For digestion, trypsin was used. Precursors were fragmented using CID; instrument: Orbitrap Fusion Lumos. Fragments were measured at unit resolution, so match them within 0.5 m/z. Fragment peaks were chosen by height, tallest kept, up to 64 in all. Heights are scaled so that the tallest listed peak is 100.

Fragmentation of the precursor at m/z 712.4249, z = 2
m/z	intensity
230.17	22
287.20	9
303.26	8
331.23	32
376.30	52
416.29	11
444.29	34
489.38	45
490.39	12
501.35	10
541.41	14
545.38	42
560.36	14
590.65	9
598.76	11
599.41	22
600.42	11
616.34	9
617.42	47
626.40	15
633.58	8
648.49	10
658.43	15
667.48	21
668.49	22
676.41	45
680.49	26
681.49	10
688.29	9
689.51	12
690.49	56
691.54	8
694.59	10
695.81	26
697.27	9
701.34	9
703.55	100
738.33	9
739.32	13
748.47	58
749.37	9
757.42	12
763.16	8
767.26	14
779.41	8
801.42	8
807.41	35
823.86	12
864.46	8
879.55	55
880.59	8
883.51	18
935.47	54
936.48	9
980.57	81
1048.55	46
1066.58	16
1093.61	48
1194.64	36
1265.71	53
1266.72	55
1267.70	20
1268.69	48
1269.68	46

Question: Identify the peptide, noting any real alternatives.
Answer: [TMT6plex]-TLTMMQLK[TMT6plex]
Estimated probability: 99%

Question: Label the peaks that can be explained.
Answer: 703.55 [prec-H2O^2] | 980.57 [y6] | 748.47 [y4] | 879.55 [y5] | 935.47 [b6] | 376.30 [y1] | 1093.61 [y7] | 617.42 [y3] | 1048.55 [b7] | 676.41 [b4] | 489.38 [y2] | 545.38 [b3] | 807.41 [b5] | 444.29 [b2] | 331.23 [b1] | 599.41 [y3-H2O] | 658.43 [b4-H2O] | 490.39 [y2 iso1] | 416.29 [a2] | 749.37 [y4 iso1] | 936.48 [b6 iso1] | 303.26 [a1] | 779.41 [a5] | 880.59 [y5 iso1]